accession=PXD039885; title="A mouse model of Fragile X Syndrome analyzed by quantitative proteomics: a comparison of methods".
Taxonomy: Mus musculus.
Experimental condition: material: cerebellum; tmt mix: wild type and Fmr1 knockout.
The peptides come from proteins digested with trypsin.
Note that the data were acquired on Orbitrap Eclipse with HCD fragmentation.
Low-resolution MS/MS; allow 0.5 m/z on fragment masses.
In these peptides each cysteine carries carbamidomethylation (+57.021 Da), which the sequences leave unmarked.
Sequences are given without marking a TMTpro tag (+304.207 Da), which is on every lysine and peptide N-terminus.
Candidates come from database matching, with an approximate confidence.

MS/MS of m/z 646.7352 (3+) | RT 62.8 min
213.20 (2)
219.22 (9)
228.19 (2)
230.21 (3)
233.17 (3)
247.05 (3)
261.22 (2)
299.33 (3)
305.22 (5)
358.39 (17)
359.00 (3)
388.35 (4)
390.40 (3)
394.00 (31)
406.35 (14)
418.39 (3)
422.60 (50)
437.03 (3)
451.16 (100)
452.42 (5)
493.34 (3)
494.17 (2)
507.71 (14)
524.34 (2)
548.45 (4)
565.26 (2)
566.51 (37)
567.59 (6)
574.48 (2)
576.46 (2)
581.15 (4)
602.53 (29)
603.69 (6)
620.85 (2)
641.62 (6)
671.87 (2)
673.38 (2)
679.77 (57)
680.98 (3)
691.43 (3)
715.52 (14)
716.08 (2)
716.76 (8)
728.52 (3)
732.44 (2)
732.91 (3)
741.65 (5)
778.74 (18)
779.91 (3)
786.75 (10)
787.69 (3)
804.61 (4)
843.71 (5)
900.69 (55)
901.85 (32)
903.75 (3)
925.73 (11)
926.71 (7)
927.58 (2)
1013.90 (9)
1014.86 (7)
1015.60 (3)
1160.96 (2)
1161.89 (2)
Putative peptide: TPVIAGGIFVIDK (confidence 99%)
Chemical formula: C79[13C]14H154N16[15N]4O23
Share of listed intensity explained: 81%
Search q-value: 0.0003
Species: Mus musculus
Measured neutral mass: 1937.184 Da
Order not fixed by the main ion series: P2-V3, D12-K13
Ions assigned: y2 566.51, y3 679.77, y4 778.74, y5 925.73, b1 406.35, b3 602.53, b4 715.52, b4^2 358.39, b5 786.75, b5^2 394.00, b6 843.71, b6^2 422.60, b7 900.69, b7^2 451.16, b8 1013.90, b8^2 507.71, b9 1160.96, b9^2 581.15, a3 574.48, y2 iso1 567.59, b3 iso1 603.69, y4 iso1 779.91, b5 iso1 787.69, b7 iso1 901.85, y5 iso1 926.71, b8 iso1 1014.86